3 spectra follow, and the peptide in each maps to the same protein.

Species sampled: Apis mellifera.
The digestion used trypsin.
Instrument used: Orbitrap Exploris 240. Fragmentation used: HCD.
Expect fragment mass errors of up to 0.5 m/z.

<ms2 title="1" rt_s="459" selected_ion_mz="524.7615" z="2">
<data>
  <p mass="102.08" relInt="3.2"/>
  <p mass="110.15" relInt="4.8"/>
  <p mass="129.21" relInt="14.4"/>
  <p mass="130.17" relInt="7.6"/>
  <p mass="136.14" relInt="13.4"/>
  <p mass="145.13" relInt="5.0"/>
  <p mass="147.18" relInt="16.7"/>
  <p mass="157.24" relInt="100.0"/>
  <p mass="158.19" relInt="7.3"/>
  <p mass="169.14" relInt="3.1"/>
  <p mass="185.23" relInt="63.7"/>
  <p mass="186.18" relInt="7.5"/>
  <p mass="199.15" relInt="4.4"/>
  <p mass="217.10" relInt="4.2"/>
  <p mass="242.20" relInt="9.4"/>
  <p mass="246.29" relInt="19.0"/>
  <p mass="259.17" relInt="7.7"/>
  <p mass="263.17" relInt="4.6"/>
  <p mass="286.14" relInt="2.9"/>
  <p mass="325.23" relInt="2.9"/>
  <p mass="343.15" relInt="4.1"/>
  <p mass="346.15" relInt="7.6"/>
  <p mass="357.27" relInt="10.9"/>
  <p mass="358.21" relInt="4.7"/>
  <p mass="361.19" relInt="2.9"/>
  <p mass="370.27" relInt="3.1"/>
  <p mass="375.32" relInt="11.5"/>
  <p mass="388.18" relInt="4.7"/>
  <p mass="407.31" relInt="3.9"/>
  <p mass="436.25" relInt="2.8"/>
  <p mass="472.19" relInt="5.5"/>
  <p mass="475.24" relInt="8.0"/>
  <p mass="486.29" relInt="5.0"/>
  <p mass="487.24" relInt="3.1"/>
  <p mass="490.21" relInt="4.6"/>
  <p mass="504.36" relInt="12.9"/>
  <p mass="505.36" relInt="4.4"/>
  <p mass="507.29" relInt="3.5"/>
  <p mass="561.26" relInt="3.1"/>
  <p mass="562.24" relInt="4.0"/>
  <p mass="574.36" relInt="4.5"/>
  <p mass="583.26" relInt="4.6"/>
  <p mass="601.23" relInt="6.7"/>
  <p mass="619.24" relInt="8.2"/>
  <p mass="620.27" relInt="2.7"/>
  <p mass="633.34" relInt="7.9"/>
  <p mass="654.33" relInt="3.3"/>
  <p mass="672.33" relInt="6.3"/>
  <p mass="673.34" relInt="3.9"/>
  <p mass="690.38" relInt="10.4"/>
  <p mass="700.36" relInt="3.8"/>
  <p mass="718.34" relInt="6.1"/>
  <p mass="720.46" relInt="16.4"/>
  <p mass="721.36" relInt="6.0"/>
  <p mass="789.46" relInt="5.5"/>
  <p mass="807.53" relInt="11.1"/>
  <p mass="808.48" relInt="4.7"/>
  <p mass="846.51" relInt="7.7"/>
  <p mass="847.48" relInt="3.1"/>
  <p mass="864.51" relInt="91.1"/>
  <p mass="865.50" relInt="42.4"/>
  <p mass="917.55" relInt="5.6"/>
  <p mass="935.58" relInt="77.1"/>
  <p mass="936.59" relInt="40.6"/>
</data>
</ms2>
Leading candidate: IAGSSEEEVK
Confidence in the match: 99%
Next best: none found
Fragment ions:
- y1 +K, 147.18
- y2 +V, 246.29
- y3 +E, 375.32
- y4 +E, 504.36
- y5 +E, 633.34
- y6 +S, 720.46
- y7 +S, 807.53
- y8 +G, 864.51
- y9 +A, 935.58
- b2 +IA, 185.23
- b3 +G, 242.20
- y1-H2O, 129.21
- y3-H2O, 357.27
- y4-H2O, 486.29
- y7-H2O, 789.46
- y8-H2O, 846.51
- y9-H2O, 917.55
- a2, 157.24
- y4 M+1, 505.36
- y6 M+1, 721.36
- y7 M+1, 808.48
- y8 M+1, 865.50
- y9 M+1, 936.59

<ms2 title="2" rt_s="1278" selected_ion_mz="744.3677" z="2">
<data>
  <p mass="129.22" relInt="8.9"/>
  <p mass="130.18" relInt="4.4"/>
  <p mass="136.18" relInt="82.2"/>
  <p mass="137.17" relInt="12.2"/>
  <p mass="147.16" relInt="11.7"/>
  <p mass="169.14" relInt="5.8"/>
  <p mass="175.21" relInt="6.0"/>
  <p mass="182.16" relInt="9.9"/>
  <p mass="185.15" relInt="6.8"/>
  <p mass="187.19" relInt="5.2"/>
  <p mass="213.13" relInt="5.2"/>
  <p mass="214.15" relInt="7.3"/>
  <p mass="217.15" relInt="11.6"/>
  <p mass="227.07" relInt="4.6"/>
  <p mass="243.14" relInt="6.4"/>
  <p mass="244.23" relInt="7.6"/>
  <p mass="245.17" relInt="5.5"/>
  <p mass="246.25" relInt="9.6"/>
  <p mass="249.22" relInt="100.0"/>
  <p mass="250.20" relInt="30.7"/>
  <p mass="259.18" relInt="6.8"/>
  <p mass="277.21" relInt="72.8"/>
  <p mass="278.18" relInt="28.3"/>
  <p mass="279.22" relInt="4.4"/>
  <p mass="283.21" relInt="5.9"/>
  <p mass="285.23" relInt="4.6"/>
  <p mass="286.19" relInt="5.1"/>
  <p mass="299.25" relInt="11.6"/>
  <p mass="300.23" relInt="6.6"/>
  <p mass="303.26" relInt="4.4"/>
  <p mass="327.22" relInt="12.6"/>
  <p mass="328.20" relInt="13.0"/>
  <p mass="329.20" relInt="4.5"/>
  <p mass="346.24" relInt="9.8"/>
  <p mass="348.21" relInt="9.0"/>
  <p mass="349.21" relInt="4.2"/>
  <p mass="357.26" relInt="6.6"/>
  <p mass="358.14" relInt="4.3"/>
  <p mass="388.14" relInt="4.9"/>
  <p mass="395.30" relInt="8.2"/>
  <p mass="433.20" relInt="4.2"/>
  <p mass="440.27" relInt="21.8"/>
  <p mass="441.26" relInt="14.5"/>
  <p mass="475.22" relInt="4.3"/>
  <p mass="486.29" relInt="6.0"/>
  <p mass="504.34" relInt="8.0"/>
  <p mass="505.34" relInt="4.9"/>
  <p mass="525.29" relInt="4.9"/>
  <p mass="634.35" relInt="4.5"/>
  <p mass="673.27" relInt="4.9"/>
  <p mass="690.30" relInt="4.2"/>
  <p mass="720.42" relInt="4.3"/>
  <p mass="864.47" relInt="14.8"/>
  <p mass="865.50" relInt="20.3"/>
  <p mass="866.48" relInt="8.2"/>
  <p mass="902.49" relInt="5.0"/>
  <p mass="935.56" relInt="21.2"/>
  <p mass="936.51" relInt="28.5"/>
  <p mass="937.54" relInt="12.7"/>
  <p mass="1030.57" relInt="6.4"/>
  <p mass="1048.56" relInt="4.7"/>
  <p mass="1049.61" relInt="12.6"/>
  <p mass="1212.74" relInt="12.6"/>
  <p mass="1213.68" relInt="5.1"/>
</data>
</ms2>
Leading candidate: IYYIAGSSEEEVK
Confidence in the match: 99%
Next best: none found
Fragment ions:
- y1 +K, 147.16
- y2 +V, 246.25
- y4 +EE, 504.34
- y6 +SE, 720.42
- y8 +GS, 864.47
- y9 +A, 935.56
- y10 +I, 1048.56
- b2 +IY, 277.21
- b3 +Y, 440.27
- y1-H2O, 129.22
- y3-H2O, 357.26
- y4-H2O, 486.29
- y7-H2O++, 395.30
- y10-H2O, 1030.57
- b2-H2O, 259.18
- a2, 249.22
- Imm-Y, 136.18

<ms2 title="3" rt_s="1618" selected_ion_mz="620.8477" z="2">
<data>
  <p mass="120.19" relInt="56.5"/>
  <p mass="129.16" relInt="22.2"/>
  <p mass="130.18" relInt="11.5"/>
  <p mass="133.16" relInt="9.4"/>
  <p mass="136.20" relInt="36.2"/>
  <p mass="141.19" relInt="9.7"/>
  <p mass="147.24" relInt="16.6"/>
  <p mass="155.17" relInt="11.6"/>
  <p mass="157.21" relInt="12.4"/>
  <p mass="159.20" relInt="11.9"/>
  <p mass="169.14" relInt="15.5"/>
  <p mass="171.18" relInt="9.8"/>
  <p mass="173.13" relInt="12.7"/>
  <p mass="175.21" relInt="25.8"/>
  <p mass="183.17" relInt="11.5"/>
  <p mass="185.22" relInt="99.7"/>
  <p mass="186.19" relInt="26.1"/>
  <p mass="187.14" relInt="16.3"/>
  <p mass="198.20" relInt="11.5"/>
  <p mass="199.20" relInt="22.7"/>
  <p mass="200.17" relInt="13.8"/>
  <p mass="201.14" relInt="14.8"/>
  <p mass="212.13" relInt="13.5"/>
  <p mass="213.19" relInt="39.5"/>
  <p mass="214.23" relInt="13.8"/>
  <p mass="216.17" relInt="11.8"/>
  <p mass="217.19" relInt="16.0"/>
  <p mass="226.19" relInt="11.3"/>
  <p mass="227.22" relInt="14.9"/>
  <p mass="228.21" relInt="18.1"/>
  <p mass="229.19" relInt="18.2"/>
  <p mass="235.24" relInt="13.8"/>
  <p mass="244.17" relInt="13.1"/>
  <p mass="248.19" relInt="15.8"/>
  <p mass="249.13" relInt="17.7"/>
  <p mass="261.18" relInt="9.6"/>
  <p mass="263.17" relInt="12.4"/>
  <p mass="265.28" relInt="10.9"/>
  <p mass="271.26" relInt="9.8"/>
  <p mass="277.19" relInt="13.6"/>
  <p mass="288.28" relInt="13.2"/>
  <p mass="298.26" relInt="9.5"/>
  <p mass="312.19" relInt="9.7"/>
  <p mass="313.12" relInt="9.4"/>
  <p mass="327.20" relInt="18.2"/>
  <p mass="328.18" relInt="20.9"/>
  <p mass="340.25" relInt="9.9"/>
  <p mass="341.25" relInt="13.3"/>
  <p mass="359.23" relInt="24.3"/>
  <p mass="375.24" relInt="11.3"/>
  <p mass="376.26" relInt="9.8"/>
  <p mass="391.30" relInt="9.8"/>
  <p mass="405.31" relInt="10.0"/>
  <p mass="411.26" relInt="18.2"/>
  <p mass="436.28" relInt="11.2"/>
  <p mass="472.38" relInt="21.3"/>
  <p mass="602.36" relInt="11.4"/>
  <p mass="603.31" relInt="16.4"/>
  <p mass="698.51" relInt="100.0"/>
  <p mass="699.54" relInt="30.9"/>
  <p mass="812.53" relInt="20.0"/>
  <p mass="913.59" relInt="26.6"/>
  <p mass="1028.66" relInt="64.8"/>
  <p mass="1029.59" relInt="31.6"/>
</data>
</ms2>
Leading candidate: VLDTNPELAIR
Confidence in the match: 99%
Next best: none found
Fragment ions:
- y1 +R, 175.21
- y2 +I, 288.28
- y3 +A, 359.23
- y4 +L, 472.38
- y6 +PE, 698.51
- y7 +N, 812.53
- y8 +T, 913.59
- y9 +D, 1028.66
- b2 +VL, 213.19
- b3 +D, 328.18
- y1-H2O, 157.21
- y2-NH3, 271.26
- y3-H2O, 341.25
- b4-H2O, 411.26
- a2, 185.22
- y6 M+1, 699.54
- y9 M+1, 1029.59

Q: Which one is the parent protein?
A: Heat shock protein 83 (412150, A0A7M7R608).

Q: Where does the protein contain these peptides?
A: VLDTNPELAIR (125-135), IYYIAGSSEEEVK (543-555), IAGSSEEEVK (546-555).

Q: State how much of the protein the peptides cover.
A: The protein has 798 residues and they cover 24 of them (3%).